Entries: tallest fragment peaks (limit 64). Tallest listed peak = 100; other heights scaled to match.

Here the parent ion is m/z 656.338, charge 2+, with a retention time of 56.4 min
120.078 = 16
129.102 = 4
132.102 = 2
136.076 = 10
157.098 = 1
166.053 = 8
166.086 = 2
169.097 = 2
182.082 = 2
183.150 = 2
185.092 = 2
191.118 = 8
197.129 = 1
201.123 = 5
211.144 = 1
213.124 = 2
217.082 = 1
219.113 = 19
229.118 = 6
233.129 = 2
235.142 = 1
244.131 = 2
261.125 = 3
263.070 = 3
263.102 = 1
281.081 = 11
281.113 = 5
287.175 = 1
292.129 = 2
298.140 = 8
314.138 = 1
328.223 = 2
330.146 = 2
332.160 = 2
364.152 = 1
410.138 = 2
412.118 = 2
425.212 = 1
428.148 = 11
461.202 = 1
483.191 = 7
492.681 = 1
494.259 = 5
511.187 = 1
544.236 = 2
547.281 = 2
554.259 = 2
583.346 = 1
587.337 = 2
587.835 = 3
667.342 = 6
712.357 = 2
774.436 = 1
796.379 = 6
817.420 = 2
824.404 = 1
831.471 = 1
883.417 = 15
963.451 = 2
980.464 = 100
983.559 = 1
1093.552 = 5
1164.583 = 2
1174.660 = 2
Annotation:
182.082: y1 +Y
425.212: y3 +RS
554.259: y4 +E
667.342: y5 +L
796.379: y6 +E
883.417: y7 +S
980.464: y8 +P
1093.552: y9 +L
547.281: y9(2+)
1164.583: y10 +A
219.113: b2 +FA
963.451: y8-NH3
191.118: a2
157.098: int PS-CO
183.150: int LP-CO
185.092: int PS
211.144: int LP
217.082: int SE
712.357: int PSELER
120.078: immonium F
136.076: immonium Y
Candidates, best first:
  FALPSELERSY 99%
Calculated mass: 1310.6507 Da; Cleavages seen: 9 of 10; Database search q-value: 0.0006; Protein match: Cullin-1 (CUL1, Q13616); Position in protein: 553-563; Taxon: Homo sapiens; Order not fixed by the main ion series: R9-S10

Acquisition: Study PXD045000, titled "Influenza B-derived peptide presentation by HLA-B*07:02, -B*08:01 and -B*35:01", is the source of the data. The origin of the sample is Homo sapiens. The sample: strain: C1R.B*35:01; material: B-lymphoblastoid cells; genotype: transfected with HLA-B*35:01; treatment: uninfected; extract: HLA class I peptides immunopurified with W6/32 antibody; fraction: pool 5. The peptides went into the measurement without being digested by a protease. The spectra were recorded on Q Exactive.